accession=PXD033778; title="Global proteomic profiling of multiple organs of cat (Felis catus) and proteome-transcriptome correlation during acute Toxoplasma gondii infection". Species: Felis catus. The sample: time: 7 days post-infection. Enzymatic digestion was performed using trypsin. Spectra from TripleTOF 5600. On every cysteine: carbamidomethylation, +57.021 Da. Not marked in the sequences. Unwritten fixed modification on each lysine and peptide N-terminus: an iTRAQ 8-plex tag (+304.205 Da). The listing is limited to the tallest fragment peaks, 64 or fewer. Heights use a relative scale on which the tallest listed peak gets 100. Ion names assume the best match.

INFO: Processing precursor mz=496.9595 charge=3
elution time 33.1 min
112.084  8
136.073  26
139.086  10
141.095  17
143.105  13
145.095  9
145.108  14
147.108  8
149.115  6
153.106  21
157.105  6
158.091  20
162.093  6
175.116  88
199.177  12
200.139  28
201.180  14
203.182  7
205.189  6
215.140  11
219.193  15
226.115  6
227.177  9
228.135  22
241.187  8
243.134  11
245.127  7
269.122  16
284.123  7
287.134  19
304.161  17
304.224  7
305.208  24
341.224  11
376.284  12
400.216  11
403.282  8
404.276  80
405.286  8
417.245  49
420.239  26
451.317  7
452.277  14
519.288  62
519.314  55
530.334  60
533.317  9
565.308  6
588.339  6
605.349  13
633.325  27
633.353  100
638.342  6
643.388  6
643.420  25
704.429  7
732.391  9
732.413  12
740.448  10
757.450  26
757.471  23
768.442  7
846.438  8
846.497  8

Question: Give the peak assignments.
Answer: y1 at 175.116 | y2 at 304.161 | y3 at 417.245 | y4 at 530.334 | y5 at 643.420 | y6 at 757.450 | b1 at 404.276 | b2 at 519.314 | b3 at 633.353 | b4 at 732.413 | y1-NH3 at 158.091 | y2-NH3 at 287.134 | y3-NH3 at 400.216 | a1 at 376.284 | a3 at 605.349 | int NI-CO at 200.139 | int IE-CO at 215.140 | int II at 227.177 | int NI at 228.135 | int IE at 243.134

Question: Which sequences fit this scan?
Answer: VDNVNIIIER (0.99)

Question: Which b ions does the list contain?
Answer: b1, b2, b3 and b4.

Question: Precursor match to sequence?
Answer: Theoretical m/z 496.9611; mass error -3.2 ppm.